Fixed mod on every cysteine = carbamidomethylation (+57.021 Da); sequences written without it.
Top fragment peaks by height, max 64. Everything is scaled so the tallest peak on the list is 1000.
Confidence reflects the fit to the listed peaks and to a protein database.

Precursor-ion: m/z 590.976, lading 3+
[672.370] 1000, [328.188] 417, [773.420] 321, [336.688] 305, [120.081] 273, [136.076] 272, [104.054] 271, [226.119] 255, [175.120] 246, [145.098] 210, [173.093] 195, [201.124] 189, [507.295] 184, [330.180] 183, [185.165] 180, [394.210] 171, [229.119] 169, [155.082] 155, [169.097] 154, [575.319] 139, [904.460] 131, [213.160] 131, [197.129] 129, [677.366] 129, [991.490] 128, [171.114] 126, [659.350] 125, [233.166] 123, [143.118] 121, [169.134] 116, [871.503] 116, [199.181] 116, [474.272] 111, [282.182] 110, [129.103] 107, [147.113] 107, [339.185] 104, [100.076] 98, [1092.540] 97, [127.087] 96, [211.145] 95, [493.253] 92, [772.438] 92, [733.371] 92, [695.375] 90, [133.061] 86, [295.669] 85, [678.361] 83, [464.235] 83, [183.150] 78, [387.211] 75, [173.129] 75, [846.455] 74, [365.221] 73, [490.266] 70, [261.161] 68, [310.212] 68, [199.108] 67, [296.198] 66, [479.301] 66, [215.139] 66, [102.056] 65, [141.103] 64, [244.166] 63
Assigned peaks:
mz,ion
175.120,y1
474.272,y4
575.319,y5
672.370,y6
336.688,y6(2+)
773.420,y7
387.211,y7(2+)
904.460,y8
991.490,y9
1092.540,y10
173.093,b2
678.361,y13-H2O(2+)
155.082,b2-H2O
145.098,a2
226.119,int(PGA)
282.182,int(PAL)
394.210,int(PGAPA)
507.295,int(PGAPAL)
102.056,immonium E
104.054,immonium M
Ranked matches: {"ATPGAPALTSMTPTAVER": "very strong"}
Molecular formula: C75H127N21O26S | Theoretical neutral mass: 1769.8982 Da | Intensity explained: 45% | Cleavages seen: 9 of 17 | Protein's organism: Homo sapiens

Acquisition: Source organism: Homo sapiens. Conditions of this sample: material: colorectal tissue, microdissected cells (FFPE); clinical group: adenoma. Digested with trypsin. Fragmentation method: HCD.